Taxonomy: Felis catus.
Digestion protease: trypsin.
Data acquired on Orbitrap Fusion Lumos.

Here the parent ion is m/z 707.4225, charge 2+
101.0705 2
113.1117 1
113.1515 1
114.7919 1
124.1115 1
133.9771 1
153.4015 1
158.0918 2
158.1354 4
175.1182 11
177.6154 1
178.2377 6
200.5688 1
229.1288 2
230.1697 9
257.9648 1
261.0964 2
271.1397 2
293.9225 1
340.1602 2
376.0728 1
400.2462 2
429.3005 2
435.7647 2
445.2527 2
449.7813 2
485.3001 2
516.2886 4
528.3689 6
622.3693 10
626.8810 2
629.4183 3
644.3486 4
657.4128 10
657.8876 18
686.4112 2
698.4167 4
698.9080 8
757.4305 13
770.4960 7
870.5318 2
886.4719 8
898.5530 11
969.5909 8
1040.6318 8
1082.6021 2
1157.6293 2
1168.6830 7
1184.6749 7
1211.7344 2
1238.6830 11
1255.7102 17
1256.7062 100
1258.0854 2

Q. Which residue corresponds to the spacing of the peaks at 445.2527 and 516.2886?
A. Peak-to-peak difference 71.0359; matches alanine (A), residue mass 71.0371.

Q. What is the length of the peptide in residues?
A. Residues: 11.

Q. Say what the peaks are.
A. 175.12: y1, 445.25: y4, 516.29: y5, 644.35: y6, 757.43: y7, 886.47: y8, 622.37: y9++, 657.89: y10++, 528.37: b3, 657.41: b4, 770.50: b5, 898.55: b6, 449.78: b6++, 969.59: b7, 485.30: b7++, 1040.63: b8, 1168.68: b9, 158.09: y1-NH3, 229.13: y2-NH3, 629.42: a4, 698.42: prec-H2O++, 698.91: prec-NH3++, 271.14: int(QAA), 429.30: int(AK[TMT6plex]), 101.07: imm(Q), 230.17: whole tag

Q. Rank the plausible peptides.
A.
1. VAK[TMT6plex]ELQAAQAR | 0.99

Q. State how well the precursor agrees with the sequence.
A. m/z calculated: 707.4224. Resulting error: +0.1 ppm.

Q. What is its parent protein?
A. Apolipoprotein E (NOP53, A0ABI7Y5R7), residues 324 to 334.

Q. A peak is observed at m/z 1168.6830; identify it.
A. m/z 1168.6830 is b9: the first 9 residues (VAKELQAAQ), charge 1+.